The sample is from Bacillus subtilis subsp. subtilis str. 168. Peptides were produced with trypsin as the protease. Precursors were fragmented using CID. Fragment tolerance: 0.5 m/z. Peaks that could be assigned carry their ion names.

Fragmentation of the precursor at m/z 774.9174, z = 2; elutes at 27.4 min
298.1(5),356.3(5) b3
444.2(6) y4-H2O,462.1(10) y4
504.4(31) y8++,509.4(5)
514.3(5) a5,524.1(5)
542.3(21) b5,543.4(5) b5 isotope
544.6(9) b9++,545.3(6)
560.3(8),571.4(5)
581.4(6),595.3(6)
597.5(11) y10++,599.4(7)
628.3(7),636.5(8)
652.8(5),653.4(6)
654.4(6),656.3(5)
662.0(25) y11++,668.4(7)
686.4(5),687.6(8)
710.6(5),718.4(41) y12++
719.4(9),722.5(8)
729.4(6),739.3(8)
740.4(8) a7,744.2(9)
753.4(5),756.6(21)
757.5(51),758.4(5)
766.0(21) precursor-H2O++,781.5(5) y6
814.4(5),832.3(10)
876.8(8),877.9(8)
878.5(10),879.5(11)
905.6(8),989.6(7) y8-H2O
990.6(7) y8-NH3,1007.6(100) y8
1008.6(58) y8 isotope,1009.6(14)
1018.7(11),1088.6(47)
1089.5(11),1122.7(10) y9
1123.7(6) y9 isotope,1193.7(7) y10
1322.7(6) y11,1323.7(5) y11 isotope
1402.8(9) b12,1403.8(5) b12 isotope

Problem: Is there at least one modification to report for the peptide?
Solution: No, there is none to report.

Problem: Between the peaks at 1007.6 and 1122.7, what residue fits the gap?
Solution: The gap amounts to 115.1; the matching residue is aspartate (D) at residue mass 115.0.

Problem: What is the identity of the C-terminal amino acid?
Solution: K (lysine).

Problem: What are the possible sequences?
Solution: LLEADPEYRTTLK (99%)

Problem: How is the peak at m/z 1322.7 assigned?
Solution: Peak at m/z 1322.7, assigned y11: the last 11 residues (EADPEYRTTLK), charge 1+.

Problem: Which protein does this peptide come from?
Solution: Small ribosomal subunit protein uS9 (rpsI, P21470), residues 87 to 99.

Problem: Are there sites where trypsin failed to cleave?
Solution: The enzyme failed to cut after R9, giving a count of 1.